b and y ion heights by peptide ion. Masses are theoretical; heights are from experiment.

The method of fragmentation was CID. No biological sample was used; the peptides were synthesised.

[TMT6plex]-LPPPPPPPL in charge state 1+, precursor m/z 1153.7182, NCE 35
326.207 30 y3
423.260 400 y4
520.313 110 y5
617.366 999 y6
714.419 50 y7
811.471 799 y8
1022.624 50 b8

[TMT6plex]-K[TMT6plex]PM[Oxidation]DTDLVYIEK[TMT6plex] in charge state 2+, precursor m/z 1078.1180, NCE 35
376.276 143 y1
505.318 143 y2
587.428 999 b1
781.466 285 y4
946.543 428 b4
993.618 571 y6
1162.618 285 b6
1209.693 856 y8
1374.770 143 b8
1568.808 714 y11

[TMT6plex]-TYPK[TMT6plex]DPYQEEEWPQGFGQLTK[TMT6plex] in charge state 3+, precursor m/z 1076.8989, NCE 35
331.218 10 b1
376.276 50 y1
474.800 10 b4++
477.323 80 y2
494.281 60 b2
532.313 470 b5++
590.407 100 y3
591.334 20 b3
602.848 180 y9++
662.371 40 b7++
695.888 90 y10++
718.466 30 y4
726.400 70 b8++
775.488 210 y5
790.922 120 b9++
855.443 180 b10++
889.452 10 y13++
919.964 759 b11++
922.556 90 y6
948.592 40 b4
979.577 210 y7
1013.004 999 b12++
1061.530 80 b13++
1063.619 250 b5
1107.636 40 y8
1125.560 150 b14++
1154.070 120 b15++
1204.689 929 y9
1227.604 160 b16++
1256.115 20 b17++
1320.145 90 b18++
1323.735 30 b7
1368.208 80 y19++
1376.687 70 b19++
1390.768 120 y10
1427.210 20 b20++
1449.739 20 y20++
1451.793 20 b8
1519.811 50 y11
1580.836 30 b9
1648.853 20 y12
1709.879 20 b10
1777.896 10 y13
1838.921 40 b11

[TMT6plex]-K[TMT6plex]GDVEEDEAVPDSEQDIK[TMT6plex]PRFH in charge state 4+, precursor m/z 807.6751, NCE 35
380.242 444 b3++
429.776 37 b4++
457.282 19 y5++
494.297 130 b5++
513.824 351 y6++
556.299 166 y4
558.819 92 b6++
566.632 92 y12+++
571.338 19 y7++
587.428 37 b1
616.332 721 b7++
635.367 130 y8++
666.348 19 y15+++
680.853 537 b8++
699.888 19 y9++
704.690 19 y16+++
716.372 999 b9++
743.404 518 y10++
759.477 74 b3
765.906 518 b10++
790.719 37 y18+++
849.444 833 y12++
871.946 166 b12++
891.467 74 b18+++
898.978 130 y13++
913.557 55 y5
915.462 19 b13++
934.497 130 y14++
975.852 37 b20+++
979.983 74 b14++
987.588 37 b5
999.018 185 y15++
1024.875 333 b21+++
1026.641 92 y6
1056.532 74 y16++
1101.526 185 b16++
1116.630 37 b6
1121.053 55 y17++
1141.668 37 y7
1185.574 37 y18++
1231.657 37 b7
1235.108 185 y19++
1431.737 37 b9
1530.805 92 b10
1697.881 37 y12

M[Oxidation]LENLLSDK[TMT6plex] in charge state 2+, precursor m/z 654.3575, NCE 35
261.127 80 b2
376.276 300 y1
390.169 90 b3
459.777 20 y6++
491.303 280 y2
504.212 70 b4
524.298 20 y7++
578.335 999 y3
580.840 70 y8++
617.296 500 b5
691.419 719 y4
730.380 360 b6
804.503 150 y5
817.412 70 b7
918.546 220 y6
932.439 100 b8
1047.588 100 y7

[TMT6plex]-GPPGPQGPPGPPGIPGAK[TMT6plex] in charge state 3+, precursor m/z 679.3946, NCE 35
287.192 52 b1
301.197 156 y4++
376.276 73 y1
434.776 21 y7++
447.313 31 y2
483.303 302 y8++
504.334 52 y3
538.319 52 b4
560.340 52 y10++
601.387 999 y4
608.866 447 y11++
635.371 21 b5
637.377 291 y12++
714.471 31 y5
749.933 104 y14++
763.430 208 b6
771.493 21 y6
820.451 281 b7
826.970 21 y16++
868.545 42 y7
875.496 42 y17++
917.504 21 b8
965.598 104 y8
1014.557 21 b9
1022.620 10 y9
1071.578 167 b10
1119.672 21 y10
1435.790 52 b14

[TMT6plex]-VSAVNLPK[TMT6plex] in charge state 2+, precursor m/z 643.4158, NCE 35
329.239 190 b1
376.276 120 y1
416.271 130 b2
473.328 999 y2
487.308 240 b3
586.376 440 b4
700.419 739 b5
799.524 180 y5
813.503 549 b6
870.561 110 y6
910.556 20 b7
957.593 410 y7